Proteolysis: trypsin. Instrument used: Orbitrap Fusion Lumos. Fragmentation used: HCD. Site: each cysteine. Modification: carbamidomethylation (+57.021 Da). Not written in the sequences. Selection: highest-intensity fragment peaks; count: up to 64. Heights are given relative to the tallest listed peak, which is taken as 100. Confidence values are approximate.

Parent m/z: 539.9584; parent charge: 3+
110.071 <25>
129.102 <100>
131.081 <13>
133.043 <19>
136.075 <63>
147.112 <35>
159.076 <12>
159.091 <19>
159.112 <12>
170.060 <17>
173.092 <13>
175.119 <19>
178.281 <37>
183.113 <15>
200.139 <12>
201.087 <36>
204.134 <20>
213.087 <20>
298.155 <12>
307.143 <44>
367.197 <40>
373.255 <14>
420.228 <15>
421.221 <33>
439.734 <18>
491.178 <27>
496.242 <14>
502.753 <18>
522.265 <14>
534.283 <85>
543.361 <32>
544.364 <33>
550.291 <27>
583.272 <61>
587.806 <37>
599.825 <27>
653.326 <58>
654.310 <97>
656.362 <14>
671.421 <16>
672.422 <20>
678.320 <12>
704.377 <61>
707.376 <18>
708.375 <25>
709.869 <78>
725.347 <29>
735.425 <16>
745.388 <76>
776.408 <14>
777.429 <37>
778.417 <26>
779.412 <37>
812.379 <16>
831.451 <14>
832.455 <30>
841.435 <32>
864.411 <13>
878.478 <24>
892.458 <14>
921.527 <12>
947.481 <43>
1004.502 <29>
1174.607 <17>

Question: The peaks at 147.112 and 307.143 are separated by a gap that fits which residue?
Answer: The gap comes to 160.031. The residue that fits is cysteine (C) with carbamidomethylation, residue mass 160.031.

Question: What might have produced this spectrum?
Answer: KALMGLYHGQVLCK
Match probability: 99%

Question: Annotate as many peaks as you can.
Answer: 147.11 y1 +K; 307.14 y2 +C; 420.23 y3 +L; 704.38 y6 +GQV; 841.44 y7 +H; 421.22 y7^2; 1004.50 y8 +Y; 502.75 y8^2; 1174.61 y10 +GL; 587.81 y10^2; 653.33 y11^2 +M; 709.87 y12^2 +L; 745.39 y13^2 +A; 200.14 b2 +KA; 777.43 b7; 550.29 b10^2 +HGQ; 599.83 b11^2 +V; 656.36 b12^2 +L; 129.10 y1-H2O; 183.11 b2-NH3; 534.28 precursor-NH3^3; 110.07 H immonium; 133.04 C(cam) immonium; 136.08 Y immonium

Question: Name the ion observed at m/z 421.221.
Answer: You are looking at y7^2 at m/z 421.221, which corresponds to the last 7 residues (HGQVLCK), charge 2+.

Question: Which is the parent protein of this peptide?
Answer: Trifunctional enzyme subunit alpha, mitochondrial (HADHA, P40939), residues 337 to 350.